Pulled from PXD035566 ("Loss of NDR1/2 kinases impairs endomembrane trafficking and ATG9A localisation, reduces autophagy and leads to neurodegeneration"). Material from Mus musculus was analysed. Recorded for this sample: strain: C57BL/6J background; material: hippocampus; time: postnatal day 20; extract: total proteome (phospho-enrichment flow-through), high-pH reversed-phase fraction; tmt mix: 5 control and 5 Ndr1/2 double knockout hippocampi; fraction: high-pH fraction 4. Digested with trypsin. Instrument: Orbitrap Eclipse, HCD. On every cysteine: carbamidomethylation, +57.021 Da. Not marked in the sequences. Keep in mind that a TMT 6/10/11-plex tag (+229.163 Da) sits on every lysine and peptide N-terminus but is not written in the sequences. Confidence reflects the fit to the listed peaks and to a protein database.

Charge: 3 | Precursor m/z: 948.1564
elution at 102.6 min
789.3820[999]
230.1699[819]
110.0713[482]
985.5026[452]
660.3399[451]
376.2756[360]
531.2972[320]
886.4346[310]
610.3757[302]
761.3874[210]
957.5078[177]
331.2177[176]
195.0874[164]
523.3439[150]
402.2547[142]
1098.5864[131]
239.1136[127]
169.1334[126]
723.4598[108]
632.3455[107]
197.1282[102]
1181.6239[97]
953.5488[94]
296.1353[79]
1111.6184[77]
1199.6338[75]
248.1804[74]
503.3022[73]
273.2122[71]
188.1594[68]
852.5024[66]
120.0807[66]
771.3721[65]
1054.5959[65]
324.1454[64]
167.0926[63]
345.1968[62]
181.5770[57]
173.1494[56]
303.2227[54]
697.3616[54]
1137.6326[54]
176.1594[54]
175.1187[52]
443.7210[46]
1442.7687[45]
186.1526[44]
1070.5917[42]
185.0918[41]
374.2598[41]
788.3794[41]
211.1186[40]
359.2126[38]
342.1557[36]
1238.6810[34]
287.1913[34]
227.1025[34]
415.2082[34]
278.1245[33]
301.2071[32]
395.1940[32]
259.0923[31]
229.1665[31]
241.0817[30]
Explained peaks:
376.2756,y1
523.3439,y2
610.3757,y3
723.4598,y4
852.5024,y5
953.5488,y6
1054.5959,y7
331.2177,b1
402.2547,b2
531.2972,b3
660.3399,b4
789.3820,b5
886.4346,b6
985.5026,b7
1098.5864,b8
1199.6338,b9
697.3616,b11++
1137.6326,y8-CH4SO
1238.6810,y9-CH4SO
1442.7687,y11-CH4SO
771.3721,b5-H2O
1181.6239,b9-H2O
303.2227,a1
374.2598,a2
503.3022,a3
632.3455,a4
761.3874,a5
957.5078,a7
1070.5917,a8
167.0926,int. HG-CO
169.1334,int. PV-CO
195.0874,int. HG
197.1282,int. PV
211.1186,int. TH-CO
227.1025,int. EP
239.1136,int. TH
241.0817,int. EE-H2O
259.0923,int. EE
278.1245,int. THG-H2O
296.1353,int. THG
342.1557,int. HGF
110.0713,imm(H)
120.0807,imm(F)
230.1699,whole tag
Candidate sequences:
- TAEEEPVITHGFTM(+15.99)TTEISFK | 0.99
Elemental formula: C121[13C]8H202N26[15N]2O41S; Theoretical neutral mass: 2841.4512 Da; Intensity explained: 88%; Bond coverage: 17 of 20; Residues whose order the peaks leave open: H10-G11, F12-M14